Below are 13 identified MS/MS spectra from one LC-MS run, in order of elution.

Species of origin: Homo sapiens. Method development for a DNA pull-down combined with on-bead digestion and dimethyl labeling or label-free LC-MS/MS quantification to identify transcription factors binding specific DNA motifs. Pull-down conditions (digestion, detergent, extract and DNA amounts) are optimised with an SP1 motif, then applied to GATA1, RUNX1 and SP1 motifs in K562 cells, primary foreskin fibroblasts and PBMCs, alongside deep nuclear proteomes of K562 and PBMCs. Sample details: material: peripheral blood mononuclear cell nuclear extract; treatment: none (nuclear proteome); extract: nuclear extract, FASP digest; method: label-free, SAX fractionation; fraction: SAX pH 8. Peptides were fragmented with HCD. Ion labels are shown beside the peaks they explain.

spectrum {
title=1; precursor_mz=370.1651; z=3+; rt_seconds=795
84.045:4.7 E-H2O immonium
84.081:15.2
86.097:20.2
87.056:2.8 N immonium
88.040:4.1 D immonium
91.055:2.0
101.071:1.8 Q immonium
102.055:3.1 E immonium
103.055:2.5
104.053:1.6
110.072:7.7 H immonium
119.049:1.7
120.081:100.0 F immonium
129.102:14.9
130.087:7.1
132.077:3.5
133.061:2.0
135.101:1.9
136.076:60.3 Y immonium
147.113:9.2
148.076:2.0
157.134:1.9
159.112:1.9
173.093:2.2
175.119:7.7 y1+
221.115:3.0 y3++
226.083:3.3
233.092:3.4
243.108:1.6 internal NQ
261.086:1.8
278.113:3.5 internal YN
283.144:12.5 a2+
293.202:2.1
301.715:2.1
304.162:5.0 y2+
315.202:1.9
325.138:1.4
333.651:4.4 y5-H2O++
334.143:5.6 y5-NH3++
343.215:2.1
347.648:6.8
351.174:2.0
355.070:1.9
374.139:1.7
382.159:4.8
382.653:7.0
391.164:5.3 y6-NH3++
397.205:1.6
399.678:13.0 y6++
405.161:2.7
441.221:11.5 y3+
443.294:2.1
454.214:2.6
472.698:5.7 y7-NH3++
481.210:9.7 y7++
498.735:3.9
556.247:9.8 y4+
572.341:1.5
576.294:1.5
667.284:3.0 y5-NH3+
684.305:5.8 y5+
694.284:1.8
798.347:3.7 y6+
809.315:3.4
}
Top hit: FYNQDHER
Confidence: 0.99
Mods: none | From protein: RAC-beta serine/threonine-protein kinase (AKT2, P31751)

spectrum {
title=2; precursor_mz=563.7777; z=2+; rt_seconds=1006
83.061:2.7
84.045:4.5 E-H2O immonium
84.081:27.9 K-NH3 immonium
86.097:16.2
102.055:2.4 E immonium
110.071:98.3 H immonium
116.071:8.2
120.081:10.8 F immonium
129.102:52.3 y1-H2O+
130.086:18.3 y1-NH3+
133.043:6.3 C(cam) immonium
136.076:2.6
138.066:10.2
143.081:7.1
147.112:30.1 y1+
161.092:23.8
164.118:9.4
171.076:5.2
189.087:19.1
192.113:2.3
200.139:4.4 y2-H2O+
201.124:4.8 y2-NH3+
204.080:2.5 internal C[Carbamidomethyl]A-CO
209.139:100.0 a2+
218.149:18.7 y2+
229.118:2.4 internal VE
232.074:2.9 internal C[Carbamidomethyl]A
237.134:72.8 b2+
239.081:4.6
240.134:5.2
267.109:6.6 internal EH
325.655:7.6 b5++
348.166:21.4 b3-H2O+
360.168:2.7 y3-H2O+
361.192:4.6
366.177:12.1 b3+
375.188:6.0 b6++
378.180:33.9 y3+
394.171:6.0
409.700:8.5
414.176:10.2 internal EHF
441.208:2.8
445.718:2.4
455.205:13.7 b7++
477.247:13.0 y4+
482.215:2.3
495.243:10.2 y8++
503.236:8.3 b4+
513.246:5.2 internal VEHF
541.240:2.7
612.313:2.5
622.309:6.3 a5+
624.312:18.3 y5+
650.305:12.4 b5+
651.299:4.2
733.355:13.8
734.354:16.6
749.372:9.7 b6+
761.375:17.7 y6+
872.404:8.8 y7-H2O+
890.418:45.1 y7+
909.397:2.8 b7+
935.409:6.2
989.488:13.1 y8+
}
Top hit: HVEHFVC[Carbamidomethyl]AK
Confidence: 0.99
Mods: carbamidomethylation on C7

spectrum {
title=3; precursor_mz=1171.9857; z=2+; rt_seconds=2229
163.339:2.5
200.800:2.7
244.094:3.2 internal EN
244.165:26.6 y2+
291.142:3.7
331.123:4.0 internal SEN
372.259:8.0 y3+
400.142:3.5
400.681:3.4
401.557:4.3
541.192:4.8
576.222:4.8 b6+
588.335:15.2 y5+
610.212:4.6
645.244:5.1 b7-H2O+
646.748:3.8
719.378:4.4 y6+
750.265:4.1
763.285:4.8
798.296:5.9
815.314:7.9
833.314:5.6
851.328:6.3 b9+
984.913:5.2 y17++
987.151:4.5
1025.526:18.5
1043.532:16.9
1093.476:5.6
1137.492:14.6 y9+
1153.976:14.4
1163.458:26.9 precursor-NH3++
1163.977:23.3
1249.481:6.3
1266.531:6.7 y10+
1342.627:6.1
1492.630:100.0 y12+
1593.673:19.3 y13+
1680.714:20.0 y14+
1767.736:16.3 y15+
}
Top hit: ASSENSSSTPEEC[Carbamidomethyl]EEMSEKPK
Confidence: 0.99
Mods: carbamidomethylation on C13 | From protein: Nucleolar protein 56 (NOP56, O00567)

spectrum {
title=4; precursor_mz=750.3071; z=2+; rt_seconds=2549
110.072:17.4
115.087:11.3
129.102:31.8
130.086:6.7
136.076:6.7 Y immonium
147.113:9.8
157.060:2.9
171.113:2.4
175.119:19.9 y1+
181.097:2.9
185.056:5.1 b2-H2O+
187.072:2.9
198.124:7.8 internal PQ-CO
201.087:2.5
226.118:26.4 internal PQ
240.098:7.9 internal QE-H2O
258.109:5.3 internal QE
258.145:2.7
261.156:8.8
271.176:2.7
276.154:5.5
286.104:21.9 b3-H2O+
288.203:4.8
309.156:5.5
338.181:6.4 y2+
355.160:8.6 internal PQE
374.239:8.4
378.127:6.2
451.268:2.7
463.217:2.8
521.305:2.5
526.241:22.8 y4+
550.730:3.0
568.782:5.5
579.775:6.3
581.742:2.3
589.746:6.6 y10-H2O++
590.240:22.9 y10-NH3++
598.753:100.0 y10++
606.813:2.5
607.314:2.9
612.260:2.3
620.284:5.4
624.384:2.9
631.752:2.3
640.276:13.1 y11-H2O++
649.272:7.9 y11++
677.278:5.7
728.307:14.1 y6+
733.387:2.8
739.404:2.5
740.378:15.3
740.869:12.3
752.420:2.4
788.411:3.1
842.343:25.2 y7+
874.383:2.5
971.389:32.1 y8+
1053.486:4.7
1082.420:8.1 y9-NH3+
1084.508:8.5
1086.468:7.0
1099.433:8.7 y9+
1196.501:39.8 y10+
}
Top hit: DSTPQENSDGMYR
Confidence: 0.99
Mods: none | From protein: Coagulation factor XIII A chain (F13A1, P00488)

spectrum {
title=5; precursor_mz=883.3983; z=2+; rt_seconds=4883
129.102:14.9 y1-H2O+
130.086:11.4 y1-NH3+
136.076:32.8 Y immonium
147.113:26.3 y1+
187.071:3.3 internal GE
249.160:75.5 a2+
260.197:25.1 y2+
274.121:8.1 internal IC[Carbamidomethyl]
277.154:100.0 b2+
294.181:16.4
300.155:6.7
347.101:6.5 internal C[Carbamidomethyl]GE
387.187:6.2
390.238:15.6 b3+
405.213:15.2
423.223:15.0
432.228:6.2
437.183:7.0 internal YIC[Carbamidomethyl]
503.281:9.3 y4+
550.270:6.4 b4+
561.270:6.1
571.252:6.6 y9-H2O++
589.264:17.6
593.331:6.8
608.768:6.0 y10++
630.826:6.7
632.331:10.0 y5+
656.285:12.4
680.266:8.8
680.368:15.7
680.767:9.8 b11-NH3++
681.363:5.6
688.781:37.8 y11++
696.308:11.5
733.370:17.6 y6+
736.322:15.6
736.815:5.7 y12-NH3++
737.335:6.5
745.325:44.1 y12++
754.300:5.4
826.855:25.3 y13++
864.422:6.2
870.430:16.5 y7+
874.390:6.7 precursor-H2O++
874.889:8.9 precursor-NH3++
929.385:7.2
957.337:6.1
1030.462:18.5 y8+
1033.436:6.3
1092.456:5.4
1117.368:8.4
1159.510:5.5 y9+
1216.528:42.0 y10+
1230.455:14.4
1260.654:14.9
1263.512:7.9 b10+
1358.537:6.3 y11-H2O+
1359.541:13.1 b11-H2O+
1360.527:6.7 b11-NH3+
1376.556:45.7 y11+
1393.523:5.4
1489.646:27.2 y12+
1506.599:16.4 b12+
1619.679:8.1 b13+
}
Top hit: IYIC[Carbamidomethyl]GEC[Carbamidomethyl]HTENEIK
Confidence: 0.99
Mods: carbamidomethylation on C4 and carbamidomethylation on C7 | From protein: DNA-directed RNA polymerases I, II, and III subunit RPABC4 (POLR2K, P53803)

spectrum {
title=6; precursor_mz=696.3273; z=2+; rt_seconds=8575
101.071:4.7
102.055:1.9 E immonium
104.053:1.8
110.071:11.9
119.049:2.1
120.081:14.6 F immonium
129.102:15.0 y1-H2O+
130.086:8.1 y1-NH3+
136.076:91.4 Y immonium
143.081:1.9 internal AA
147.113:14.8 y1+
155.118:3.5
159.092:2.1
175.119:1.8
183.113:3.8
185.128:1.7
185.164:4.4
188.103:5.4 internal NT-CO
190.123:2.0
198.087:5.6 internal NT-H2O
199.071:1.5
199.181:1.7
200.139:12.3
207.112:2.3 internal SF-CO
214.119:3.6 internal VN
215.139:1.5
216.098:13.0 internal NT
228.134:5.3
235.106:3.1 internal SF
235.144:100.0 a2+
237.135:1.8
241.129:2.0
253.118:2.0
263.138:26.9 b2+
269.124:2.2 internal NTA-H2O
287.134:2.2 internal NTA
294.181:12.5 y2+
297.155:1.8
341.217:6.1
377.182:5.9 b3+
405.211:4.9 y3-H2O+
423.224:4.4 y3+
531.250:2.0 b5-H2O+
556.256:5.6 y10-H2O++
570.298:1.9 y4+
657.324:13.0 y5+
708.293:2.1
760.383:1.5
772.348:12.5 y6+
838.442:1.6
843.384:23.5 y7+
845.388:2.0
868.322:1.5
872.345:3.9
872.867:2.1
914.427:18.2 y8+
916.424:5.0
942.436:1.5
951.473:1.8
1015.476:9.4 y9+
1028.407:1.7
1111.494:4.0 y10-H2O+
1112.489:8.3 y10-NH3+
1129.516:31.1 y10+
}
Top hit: YVNTAADSFEFK
Confidence: 0.99
Mods: none | From protein: Structural maintenance of chromosomes flexible hinge domain-containing protein 1 (SMCHD1, A6NHR9)

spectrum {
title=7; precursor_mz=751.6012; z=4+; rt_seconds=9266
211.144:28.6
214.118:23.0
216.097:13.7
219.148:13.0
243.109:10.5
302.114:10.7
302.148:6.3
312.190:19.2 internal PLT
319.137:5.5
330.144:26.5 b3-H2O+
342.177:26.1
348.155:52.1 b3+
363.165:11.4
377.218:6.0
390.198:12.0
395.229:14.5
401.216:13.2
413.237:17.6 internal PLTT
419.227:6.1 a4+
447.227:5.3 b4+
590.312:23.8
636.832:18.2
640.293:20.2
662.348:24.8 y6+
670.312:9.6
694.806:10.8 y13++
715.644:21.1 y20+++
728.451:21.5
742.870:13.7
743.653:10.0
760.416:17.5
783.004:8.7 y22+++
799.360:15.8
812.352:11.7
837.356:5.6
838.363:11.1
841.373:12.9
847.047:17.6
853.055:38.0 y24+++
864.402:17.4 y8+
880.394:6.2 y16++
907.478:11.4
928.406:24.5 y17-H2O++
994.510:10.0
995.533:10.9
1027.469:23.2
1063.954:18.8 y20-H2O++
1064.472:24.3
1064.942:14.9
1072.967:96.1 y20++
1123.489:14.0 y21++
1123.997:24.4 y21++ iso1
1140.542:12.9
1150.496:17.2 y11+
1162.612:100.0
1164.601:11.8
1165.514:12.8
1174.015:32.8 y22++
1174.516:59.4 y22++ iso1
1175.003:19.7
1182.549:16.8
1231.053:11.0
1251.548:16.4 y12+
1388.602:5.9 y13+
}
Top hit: EAFVPLTTPSSNHSFHTGNDSDSGTLER
Confidence: 0.90
Mods: none | From protein: Rho GTPase-activating protein 17 (ARHGAP17, Q68EM7)

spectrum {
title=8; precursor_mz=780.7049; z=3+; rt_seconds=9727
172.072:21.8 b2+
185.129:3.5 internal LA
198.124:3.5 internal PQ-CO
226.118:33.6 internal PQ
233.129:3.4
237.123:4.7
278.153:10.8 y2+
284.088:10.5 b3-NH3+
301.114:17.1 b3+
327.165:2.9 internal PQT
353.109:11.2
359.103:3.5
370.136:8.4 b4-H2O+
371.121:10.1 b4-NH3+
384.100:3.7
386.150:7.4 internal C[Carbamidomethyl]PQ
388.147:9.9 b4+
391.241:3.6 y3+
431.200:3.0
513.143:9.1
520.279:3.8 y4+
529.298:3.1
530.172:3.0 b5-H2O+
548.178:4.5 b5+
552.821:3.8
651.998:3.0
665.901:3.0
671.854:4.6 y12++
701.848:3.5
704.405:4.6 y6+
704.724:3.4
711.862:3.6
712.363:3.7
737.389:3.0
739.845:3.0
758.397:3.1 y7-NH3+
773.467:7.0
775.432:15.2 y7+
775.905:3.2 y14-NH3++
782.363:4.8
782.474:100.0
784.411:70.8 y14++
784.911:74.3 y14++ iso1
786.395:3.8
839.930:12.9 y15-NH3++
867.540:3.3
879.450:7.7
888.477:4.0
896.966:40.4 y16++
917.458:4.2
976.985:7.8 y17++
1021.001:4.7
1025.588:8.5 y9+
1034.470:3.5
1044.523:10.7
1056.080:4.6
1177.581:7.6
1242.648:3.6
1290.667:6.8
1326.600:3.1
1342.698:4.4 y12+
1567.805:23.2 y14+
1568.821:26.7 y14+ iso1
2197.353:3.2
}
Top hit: GNESC[Carbamidomethyl]PQPQTSEHLAAIEIMK
Confidence: 0.99
Mods: carbamidomethylation on C5

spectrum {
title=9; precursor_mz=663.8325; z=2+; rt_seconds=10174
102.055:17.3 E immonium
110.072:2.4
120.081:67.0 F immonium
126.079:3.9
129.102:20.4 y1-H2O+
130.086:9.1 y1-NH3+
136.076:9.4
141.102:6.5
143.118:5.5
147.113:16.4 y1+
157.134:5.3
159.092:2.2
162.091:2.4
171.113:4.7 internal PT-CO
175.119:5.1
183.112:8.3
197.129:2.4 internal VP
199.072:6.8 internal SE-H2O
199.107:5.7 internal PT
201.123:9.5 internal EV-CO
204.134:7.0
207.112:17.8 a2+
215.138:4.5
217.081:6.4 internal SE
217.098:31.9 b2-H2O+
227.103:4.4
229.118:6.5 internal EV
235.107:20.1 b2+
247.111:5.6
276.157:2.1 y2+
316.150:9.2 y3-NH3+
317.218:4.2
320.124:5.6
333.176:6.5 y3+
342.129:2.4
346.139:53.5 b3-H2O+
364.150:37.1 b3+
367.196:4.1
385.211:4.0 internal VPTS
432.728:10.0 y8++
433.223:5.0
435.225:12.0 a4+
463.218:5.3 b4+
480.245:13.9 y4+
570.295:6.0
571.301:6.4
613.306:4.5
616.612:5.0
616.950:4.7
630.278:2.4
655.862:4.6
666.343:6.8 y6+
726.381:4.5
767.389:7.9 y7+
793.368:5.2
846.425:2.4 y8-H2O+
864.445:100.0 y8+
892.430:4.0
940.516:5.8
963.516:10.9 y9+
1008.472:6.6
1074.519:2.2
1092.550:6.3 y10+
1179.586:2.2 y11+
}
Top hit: FSEVPTSVFGEK
Confidence: 0.99
Mods: none | From protein: Nucleolar protein 56 (NOP56, O00567)

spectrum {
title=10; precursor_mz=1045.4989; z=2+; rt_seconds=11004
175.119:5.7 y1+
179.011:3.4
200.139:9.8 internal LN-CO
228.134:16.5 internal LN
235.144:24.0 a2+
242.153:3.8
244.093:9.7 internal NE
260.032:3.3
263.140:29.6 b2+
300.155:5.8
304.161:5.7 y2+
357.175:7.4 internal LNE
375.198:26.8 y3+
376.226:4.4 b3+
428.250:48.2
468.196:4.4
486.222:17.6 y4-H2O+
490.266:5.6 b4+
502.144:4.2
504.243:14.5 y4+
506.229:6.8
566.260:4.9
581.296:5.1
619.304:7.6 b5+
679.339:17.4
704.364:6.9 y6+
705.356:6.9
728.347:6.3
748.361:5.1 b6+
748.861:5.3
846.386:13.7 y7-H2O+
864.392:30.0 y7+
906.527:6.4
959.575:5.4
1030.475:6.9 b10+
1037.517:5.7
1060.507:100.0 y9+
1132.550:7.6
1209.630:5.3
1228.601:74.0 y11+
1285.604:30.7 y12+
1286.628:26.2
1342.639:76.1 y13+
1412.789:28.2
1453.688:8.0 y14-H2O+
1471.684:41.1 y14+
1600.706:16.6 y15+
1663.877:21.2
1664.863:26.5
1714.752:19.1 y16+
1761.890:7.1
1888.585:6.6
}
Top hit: YVLNEEGGPAPVC[Carbamidomethyl]SLEAER
Confidence: 0.99
Mods: carbamidomethylation on C13 | From protein: Vacuolar protein sorting-associated protein 18 homolog (VPS18, Q9P253)

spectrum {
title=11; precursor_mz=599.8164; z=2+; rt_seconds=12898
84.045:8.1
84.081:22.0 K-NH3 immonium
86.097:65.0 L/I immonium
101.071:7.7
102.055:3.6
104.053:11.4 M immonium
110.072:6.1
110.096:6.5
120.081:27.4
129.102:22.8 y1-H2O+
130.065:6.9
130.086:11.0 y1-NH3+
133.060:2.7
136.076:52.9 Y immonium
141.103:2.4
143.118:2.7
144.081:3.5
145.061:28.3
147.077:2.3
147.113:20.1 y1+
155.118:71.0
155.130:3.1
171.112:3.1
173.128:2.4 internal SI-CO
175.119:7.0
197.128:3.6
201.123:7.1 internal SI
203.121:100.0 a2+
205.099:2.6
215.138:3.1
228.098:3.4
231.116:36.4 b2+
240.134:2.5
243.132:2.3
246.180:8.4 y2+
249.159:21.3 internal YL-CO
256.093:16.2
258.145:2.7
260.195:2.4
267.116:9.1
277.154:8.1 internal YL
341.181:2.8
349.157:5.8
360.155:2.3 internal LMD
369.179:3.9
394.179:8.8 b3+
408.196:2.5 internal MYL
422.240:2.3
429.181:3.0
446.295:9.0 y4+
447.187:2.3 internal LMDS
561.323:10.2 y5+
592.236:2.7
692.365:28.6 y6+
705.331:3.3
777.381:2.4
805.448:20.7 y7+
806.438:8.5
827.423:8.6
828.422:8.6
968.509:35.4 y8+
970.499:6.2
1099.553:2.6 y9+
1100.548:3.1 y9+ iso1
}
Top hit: VMYLMDSIVK
Confidence: 0.99
Mods: none | From protein: Pre-mRNA cleavage complex 2 protein Pcf11 (PCF11, O94913)

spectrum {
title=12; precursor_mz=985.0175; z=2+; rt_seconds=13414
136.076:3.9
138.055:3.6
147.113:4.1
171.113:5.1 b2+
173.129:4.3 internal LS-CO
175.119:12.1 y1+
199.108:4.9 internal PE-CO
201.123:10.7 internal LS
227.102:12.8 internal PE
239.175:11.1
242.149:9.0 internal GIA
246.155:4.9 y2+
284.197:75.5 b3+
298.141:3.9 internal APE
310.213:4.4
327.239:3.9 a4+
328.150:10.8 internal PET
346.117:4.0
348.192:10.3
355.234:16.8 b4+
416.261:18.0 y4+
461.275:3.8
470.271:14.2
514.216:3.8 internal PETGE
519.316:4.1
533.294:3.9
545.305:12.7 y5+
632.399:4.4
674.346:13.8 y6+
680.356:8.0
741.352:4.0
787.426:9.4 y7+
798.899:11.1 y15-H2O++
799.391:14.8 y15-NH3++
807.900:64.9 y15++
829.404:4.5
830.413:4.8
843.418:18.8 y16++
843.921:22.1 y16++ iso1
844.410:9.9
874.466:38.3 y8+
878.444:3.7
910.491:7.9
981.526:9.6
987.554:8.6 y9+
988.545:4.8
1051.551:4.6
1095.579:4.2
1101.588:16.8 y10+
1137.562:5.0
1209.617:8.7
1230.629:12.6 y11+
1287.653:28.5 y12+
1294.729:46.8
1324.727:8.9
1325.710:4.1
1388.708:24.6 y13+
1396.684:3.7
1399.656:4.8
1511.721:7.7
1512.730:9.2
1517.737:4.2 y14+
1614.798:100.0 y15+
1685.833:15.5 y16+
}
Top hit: GLIAPETGENLSLEEGIAR
Confidence: 0.99
Mods: none | From protein: Microtubule-actin cross-linking factor 1, isoforms 1/2/3/4/5 (MACF1, Q9UPN3)

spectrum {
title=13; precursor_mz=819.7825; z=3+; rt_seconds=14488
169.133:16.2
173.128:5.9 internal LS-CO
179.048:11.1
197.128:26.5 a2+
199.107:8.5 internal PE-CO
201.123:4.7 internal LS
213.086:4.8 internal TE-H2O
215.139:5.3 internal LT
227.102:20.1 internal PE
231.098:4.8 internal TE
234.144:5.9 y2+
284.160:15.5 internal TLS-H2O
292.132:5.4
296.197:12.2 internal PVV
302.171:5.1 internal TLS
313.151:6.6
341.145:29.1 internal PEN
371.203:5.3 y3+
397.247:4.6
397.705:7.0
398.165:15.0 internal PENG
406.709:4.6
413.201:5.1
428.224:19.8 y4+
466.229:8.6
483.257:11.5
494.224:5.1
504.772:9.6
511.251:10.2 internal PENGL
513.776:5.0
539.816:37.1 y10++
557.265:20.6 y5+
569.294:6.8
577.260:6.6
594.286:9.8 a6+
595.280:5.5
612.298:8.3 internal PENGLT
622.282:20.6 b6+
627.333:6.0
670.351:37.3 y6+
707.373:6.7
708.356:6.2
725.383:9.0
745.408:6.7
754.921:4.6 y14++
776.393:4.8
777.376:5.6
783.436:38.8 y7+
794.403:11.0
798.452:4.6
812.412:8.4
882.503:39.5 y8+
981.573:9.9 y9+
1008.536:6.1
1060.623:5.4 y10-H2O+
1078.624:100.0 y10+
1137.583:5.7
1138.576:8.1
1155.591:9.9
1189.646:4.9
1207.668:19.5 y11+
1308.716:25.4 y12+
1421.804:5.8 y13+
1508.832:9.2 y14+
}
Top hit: [Gln->pyro-Glu]-QIPENGLTLSLTEPVVILEGHSK
Confidence: 0.99
Mods: cyclisation to pyroglutamate on the N-terminus | From protein: Coronin-1C (CORO1C, Q9ULV4)